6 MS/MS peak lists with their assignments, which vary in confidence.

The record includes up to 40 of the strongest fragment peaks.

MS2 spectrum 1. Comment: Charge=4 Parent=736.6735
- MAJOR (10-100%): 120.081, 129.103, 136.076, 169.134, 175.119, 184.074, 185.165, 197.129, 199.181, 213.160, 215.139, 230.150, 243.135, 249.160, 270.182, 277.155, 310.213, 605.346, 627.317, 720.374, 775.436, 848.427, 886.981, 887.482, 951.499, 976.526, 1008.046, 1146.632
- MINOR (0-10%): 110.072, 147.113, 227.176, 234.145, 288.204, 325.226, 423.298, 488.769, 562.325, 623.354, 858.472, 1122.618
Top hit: YLPVLITKLEGVLEEVGLKQDSIVMR picked at isotope +1 (prob. 0.99)
Labelled peaks: 136.076 = imm Y | 169.134 = PV-CO internal | 175.119 = y1 | 185.165 = VL-CO internal | 197.129 = PV internal | 199.181 = LI-CO internal | 213.160 = VL internal | 215.139 = IT internal | 227.176 = LI internal | 230.150 = TK internal | 243.135 = LE internal | 249.160 = a2 | 270.182 = GVL internal | 277.155 = b2 | 310.213 = LPV internal | 423.298 = LPVL internal | 488.769 = y8++ | 605.346 = y5 | 623.354 = y11++ | 720.374 = y6 | 848.427 = y7 | 858.472 = y15++ | 886.981 = y16++ | 887.482 = y16++ isotope | 951.499 = y17++ | 976.526 = y8 | 1008.046 = y18++ | 1122.618 = y20++ | 1146.632 = y10

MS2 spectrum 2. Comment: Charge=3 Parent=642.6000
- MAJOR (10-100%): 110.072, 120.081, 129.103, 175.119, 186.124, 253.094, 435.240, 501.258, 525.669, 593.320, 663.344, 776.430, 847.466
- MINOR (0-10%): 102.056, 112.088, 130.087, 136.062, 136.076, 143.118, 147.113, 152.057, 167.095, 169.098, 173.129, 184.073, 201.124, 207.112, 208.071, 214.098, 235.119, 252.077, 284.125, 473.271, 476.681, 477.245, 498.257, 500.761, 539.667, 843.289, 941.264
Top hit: HDS(ph)DDSFGHALSVSAGSR picked at isotope +1 (prob. 0.55); else HDSDDS(ph)FGHALSVSAGSR picked at isotope +1 (prob. 0.35)
Positional isomers that this scan does not fully resolve.
Labelled peaks (best match): 110.072 = imm H | 112.088 = imm R-NH3 | 120.081 = imm F | 173.129 = LS-CO internal | 175.119 = y1 | 201.124 = LS internal | 253.094 = b2 | 477.245 = y5 | 539.667 = b9++ | 663.344 = y7 | 776.430 = y8 | 843.289 = b8-H3PO4 | 847.466 = y9 | 941.264 = b8

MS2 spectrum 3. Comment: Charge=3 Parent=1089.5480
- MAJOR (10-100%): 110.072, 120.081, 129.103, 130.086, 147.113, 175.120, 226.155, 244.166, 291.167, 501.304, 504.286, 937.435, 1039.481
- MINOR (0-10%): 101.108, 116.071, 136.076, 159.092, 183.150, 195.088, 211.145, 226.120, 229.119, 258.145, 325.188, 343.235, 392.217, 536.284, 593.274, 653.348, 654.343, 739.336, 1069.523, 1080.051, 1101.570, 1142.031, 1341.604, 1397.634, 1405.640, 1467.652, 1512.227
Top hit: KYGNFAAGTEPWKEYGRPNDWNIDLVPK picked at isotope +1 (prob. 0.35); else KYGNFAAGTEPWKEYGRPN(deam)DWNIDLVPK (prob. 0.20); else anything else (prob. 0.45)
A deamidated peptide is hard to tell from a heavier isotope of the unmodified one.
Labelled peaks (best match): 101.108 = a1 | 120.081 = imm F | 129.103 = y1-H2O | 130.086 = y1-NH3 | 136.076 = imm Y | 147.113 = y1 | 159.092 = imm W | 226.155 = y2-H2O | 229.119 = ID internal | 244.166 = y2 | 258.145 = KE internal | 343.235 = y3 | 593.274 = b5-NH3 | 1039.481 = b10 | 1405.640 = b24++

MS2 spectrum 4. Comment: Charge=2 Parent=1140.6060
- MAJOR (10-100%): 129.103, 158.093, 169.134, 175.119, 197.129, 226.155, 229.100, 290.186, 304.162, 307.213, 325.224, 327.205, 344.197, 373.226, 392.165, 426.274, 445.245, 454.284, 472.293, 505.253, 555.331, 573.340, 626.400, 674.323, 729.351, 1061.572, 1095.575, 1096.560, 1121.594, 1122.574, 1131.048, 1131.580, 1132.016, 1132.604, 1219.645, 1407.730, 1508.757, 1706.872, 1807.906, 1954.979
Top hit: KPVFTPTTSTSASSFNPIVAAR picked at isotope +1 (prob. 0.99)
Labelled peaks: 158.093 = y1-NH3 | 169.134 = PV-CO internal | 175.119 = y1 | 197.129 = PV internal | 226.155 = b2 | 307.213 = b3-H2O | 325.224 = b3 | 344.197 = PVF internal | 445.245 = PVFT internal | 454.284 = b4-H2O | 472.293 = b4 | 555.331 = b5-H2O | 573.340 = b5 | 626.400 = y6 | 1061.572 = y10 | 1131.580 = parent-NH3++ | 1132.604 = y11 | 1219.645 = y12 | 1407.730 = y14 | 1508.757 = y15 | 1706.872 = y17 | 1807.906 = y18 | 1954.979 = y19

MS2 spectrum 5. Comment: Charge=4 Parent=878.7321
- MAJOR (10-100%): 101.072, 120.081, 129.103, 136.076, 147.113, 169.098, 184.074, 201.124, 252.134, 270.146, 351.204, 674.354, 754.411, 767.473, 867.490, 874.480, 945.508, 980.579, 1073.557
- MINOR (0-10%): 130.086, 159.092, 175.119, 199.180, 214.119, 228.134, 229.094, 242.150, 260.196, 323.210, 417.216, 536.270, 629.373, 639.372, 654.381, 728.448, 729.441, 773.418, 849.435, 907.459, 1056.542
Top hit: NVKPSIDLLPATVLADSTFLNNLQATVNNWIK picked at isotope +2 (prob. 0.75); else NVKPSIDLLPATVLADSTFLN(deam)NLQATVNNWIK picked at isotope +1 (prob. 0.05); else NVKPSIDLLPATVLADSTFLNN(deam)LQATVNNWIK picked at isotope +1 (prob. 0.05)
A deamidated peptide is hard to tell from a heavier isotope of the unmodified one.
Labelled peaks (best match): 101.072 = imm Q | 120.081 = imm F | 129.103 = y1-H2O | 130.086 = y1-NH3 | 147.113 = y1 | 159.092 = imm W | 214.119 = b2 | 252.134 = PAT-H2O internal | 260.196 = y2 | 270.146 = PAT internal | 639.372 = b6 | 674.354 = y5 | 754.411 = b7 | 773.418 = y6 | 867.490 = b8 | 874.480 = y7 | 945.508 = y8 | 980.579 = b9 | 1056.542 = y9-NH3 | 1073.557 = y9

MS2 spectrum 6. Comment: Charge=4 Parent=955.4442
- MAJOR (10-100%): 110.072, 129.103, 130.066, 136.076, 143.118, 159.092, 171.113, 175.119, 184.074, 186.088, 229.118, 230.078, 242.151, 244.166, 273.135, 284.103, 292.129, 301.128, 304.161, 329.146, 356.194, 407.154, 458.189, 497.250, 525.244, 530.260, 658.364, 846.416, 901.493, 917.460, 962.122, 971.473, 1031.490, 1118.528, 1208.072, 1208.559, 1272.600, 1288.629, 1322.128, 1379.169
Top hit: AVANWN(deam)DYGALVEAC(cam)IEHGEAMKGISNAGMKPEER (prob. 0.45); else AVANWNDYGALVEAC(cam)IEHGEAMKGISNAGMKPEER picked at isotope +1 (prob. 0.40); else anything else (prob. 0.15)
A deamidated peptide is hard to tell from a heavier isotope of the unmodified one.
Labelled peaks (best match): 110.072 = imm H | 136.076 = imm Y | 143.118 = a2 | 159.092 = imm W | 171.113 = b2 | 175.119 = y1 | 186.088 = AN internal | 229.118 = VE internal | 242.151 = b3 | 273.135 = NW-CO internal | 292.129 = YGA internal | 301.128 = NW internal | 304.161 = y2 | 356.194 = b4 | 525.244 = b5-NH3 | 530.260 = y4 | 658.364 = y5 | 846.416 = y7 | 917.460 = y8 | 962.122 = y27+++ | 971.473 = y18++ | 1031.490 = y9 | 1118.528 = y10 | 1208.072 = y22++ | 1272.600 = y23++ | 1288.629 = y12 | 1322.128 = y24++

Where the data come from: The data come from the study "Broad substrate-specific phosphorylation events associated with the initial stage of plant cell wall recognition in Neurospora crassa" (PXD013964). The sample is from Neurospora crassa. The enzyme used for digestion was trypsin. The instrument was Q Exactive.